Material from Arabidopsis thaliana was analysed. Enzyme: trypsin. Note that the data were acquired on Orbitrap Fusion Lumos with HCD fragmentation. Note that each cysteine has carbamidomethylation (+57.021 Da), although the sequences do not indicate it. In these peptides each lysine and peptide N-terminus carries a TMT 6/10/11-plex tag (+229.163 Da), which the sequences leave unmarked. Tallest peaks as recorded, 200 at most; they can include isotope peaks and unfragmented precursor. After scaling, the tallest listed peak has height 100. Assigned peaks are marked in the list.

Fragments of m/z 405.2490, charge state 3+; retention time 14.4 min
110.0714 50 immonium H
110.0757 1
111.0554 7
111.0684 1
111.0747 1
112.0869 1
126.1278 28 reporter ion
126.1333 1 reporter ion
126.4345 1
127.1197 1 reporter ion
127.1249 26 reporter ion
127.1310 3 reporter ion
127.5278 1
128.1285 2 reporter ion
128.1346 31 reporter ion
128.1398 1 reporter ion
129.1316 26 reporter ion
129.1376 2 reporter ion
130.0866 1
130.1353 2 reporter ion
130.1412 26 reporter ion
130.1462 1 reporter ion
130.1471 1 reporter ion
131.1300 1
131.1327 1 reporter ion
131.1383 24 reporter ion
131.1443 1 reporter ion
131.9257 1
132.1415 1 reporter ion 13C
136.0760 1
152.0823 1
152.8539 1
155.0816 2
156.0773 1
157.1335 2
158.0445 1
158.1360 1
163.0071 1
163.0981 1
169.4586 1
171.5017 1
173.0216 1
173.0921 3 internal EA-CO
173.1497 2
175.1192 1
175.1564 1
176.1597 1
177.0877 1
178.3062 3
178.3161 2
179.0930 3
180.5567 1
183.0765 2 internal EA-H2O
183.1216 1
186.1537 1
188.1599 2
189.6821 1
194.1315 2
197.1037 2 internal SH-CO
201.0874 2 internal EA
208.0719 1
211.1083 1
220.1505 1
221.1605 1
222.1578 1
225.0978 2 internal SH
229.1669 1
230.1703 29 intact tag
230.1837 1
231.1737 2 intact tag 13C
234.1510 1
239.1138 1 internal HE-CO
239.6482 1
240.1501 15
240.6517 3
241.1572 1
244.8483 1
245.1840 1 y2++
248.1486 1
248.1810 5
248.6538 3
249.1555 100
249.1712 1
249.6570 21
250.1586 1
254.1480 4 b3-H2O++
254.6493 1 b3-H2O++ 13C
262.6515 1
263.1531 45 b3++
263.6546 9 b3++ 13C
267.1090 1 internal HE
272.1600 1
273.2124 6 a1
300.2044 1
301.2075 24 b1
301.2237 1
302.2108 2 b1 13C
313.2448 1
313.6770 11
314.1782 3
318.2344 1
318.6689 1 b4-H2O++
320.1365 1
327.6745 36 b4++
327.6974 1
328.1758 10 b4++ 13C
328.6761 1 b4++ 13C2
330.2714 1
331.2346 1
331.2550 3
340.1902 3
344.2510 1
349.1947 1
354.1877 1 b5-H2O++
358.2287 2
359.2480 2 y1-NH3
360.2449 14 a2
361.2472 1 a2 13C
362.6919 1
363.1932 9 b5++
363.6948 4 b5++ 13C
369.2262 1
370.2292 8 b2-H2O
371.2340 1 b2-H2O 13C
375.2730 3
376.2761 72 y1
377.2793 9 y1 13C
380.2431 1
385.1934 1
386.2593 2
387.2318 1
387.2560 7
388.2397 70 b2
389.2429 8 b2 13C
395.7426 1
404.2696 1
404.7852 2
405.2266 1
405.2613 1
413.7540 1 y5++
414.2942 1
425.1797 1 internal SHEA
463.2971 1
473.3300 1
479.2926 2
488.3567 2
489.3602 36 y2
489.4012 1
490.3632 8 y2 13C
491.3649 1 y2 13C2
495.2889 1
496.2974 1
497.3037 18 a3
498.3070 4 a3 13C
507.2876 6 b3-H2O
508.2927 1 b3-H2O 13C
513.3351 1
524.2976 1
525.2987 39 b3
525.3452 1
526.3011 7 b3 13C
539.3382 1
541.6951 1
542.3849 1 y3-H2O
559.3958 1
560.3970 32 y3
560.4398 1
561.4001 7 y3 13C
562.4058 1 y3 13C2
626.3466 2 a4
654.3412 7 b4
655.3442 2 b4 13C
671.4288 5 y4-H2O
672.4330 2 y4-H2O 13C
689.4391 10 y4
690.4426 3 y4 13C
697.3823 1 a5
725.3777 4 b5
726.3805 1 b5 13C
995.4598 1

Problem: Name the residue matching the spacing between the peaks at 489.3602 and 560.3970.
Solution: Difference 71.0368, in line with alanine (A) (residue mass 71.0371).

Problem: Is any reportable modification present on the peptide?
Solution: No modification to report.

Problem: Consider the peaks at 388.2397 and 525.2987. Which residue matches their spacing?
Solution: Observed difference: 137.0590. Matching residue: histidine (H). Residue mass: 137.0589.

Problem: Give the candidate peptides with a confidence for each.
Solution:
1. ASHEAIK - 99%

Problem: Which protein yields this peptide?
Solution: KDEL-tailed cysteine endopeptidase CEP3 (CEP3, Q9STL5), residues 50 to 56; the same sequence is also encoded elsewhere (other genes: 2).

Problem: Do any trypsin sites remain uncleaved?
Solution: Zero missed sites.